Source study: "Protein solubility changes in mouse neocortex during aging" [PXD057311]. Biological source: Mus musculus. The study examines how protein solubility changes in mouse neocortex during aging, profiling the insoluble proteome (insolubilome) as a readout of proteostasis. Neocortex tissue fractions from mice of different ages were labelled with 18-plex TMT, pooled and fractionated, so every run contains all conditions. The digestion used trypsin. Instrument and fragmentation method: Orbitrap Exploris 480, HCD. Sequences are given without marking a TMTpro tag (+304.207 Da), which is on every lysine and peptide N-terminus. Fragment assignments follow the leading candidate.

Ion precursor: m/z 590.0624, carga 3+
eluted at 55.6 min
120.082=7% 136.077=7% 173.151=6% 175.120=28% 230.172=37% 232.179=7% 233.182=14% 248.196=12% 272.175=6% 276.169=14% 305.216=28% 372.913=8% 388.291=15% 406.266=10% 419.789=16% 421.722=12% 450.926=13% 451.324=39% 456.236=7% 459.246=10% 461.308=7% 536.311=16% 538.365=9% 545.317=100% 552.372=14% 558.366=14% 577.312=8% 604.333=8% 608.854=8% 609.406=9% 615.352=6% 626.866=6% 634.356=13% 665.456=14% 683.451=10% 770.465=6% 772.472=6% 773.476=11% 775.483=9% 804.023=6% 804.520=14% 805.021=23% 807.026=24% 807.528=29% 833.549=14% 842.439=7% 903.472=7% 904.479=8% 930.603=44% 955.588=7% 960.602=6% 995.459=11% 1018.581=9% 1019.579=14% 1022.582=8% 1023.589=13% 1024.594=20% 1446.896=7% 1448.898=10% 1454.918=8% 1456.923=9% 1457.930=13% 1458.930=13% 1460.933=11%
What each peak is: 305.216 (intact tag) | 406.266 (b1) | 419.789 (b2++) | 451.324 (y1) | 552.372 (y2) | 665.456 (y3) | 833.549 (y5) | 930.603 (y6)
ID: TKPPALTK
Posterior probability: 99%
Also possible: nothing close
Monoisotopic mass: 1767.1440 Da
Error: +12.1 ppm
Matched intensity: 20%
From protein: INO80 complex subunit D (Ino80d, Q66JY2)
Position in protein: 533-540